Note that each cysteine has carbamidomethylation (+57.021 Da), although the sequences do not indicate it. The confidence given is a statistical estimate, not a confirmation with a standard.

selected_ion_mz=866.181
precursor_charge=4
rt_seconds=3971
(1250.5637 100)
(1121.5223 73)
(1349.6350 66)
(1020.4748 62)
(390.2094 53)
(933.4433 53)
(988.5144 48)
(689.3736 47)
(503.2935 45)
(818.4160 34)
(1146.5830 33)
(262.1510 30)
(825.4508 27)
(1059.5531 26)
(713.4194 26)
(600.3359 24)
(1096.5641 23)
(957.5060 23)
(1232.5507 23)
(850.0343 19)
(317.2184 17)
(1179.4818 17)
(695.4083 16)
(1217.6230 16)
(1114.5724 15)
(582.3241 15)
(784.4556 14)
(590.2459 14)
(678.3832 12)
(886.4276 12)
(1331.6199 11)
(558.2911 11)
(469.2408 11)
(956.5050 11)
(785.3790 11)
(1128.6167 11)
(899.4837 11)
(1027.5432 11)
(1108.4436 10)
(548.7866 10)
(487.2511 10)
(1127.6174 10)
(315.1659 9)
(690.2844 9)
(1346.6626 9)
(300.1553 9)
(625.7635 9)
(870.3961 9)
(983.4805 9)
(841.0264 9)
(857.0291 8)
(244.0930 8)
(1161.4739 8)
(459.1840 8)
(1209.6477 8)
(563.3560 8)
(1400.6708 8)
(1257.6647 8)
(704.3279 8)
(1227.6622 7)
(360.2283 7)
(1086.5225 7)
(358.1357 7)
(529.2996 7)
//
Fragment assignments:
ion	m/z
y10	1250.5637
y9	1121.5223
y11	1349.6350
y8	1020.4748
y3	390.2094
y7	933.4433
y5	689.3736
y4	503.2935
y6	818.4160
y2	262.1510
b8	713.4194
b7	600.3359
b12-H2O	1096.5641
y10-H2O	1232.5507
b8-H2O	695.4083
b12	1114.5724
b7-H2O	582.3241
b9	784.4556
y11-H2O	1331.6199
b10	899.4837
b11	1027.5432
int. LSN	315.1659
int. IAD	300.1553
int. DQ	244.0930
int. TNQD	459.1840
b13-H2O	1209.6477
b13	1227.6622
int. NQD	358.1357
b6	529.2996
Interpretation: IIGSGTAIADQSLTNQDLSNIVETSDEWIQSR
Match probability: 99%
Competing matches: none found
Elemental formula: C146H237N41O56 | Monoisotopic mass: 3460.6958 Da | Share of listed intensity explained: 63% | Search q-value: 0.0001 | Species: Synechocystis sp. | Measured neutral mass: 3460.695 Da | Stretches of unproven order: I1-T6, T14-I21, S31-R32

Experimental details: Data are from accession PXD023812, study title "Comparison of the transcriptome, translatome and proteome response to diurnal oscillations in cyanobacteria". In terms of species, the sample is from Synechocystis sp. PCC 6803 substr. GT-I. Conditions of this sample: strain: PCC 6803 substrain GT-I; material: cells; medium: BG-11; setting: turbidostat photobioreactor, artificial day-night light regime, 7% CO2. Proteolysis was carried out with trypsin. Run on Q Exactive HF, fragmented with HCD.